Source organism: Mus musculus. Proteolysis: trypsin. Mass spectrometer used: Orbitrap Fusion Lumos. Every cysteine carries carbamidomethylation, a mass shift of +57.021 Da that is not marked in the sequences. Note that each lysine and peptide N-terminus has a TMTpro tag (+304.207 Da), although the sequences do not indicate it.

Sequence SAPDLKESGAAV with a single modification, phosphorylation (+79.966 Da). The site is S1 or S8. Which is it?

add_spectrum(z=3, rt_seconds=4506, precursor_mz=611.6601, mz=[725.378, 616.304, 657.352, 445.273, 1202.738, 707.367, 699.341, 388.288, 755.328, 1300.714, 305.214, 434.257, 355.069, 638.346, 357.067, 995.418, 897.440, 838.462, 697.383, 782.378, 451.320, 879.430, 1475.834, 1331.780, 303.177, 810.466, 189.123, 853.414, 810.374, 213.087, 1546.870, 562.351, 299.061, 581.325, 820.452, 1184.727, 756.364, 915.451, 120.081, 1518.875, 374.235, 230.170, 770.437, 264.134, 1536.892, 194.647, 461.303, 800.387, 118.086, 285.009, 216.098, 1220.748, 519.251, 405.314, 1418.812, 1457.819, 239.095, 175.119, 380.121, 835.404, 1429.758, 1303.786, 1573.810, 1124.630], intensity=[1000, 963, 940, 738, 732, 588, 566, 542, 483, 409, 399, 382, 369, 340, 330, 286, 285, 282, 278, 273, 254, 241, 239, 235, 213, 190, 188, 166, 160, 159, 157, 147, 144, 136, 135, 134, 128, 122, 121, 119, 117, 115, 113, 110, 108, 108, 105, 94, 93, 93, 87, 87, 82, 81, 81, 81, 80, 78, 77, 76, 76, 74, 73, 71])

b4 at 755.328, b6 at 1300.714 and b7 at 1429.758 can be matched with the modification on S1, but not with it on S8. S[Phospho]APDLKESGAAV, modified at S1.

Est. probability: 0.99
Ions assigned: 657.35 b4-H3PO4, 445.27 b2-H3PO4, 1202.74 b6-H3PO4, 755.33 b4, 1300.71 b6, 305.21 whole tag, 1475.83 b9-H3PO4, 1331.78 b7-H3PO4, 189.12 y2, 1546.87 b10-H3PO4, 770.44 b5-H3PO4, 118.09 y1, 216.10 internal-SGA, 1418.81 b8-H3PO4, 1429.76 b7, 1573.81 b9